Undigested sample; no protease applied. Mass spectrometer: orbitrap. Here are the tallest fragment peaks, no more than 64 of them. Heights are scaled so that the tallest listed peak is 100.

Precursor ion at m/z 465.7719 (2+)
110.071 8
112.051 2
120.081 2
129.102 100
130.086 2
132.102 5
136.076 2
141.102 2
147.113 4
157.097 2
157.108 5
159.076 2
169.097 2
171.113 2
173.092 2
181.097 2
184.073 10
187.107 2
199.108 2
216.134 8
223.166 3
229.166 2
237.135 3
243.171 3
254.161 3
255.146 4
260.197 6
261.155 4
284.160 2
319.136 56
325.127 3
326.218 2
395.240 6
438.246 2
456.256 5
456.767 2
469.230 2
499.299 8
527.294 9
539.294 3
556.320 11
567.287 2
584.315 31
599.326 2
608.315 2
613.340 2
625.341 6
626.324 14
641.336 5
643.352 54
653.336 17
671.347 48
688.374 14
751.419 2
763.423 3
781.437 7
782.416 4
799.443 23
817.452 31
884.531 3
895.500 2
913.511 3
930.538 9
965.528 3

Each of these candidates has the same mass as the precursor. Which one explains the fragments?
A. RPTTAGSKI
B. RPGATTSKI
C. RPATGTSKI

Candidate A, RPTTAGSKI. Counting the matched b and y ions gives 8 for A, 6 for B and 6 for C.

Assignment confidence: high, 99%
Interpreted peaks:
132.102  y1 +I
260.197  y2 +K
254.161  b2 +RP
456.256  b4 +TT
527.294  b5 +A
584.315  b6 +G
671.347  b7 +S
799.443  b8 +K
243.171  y2-NH3
237.135  b2-NH3
438.246  b4-H2O
255.146  b5-H2O++
567.287  b6-NH3
653.336  b7-H2O
781.437  b8-H2O
782.416  b8-NH3
499.299  a5
556.320  a6
643.352  a7
456.767  p-H2O++
930.538  p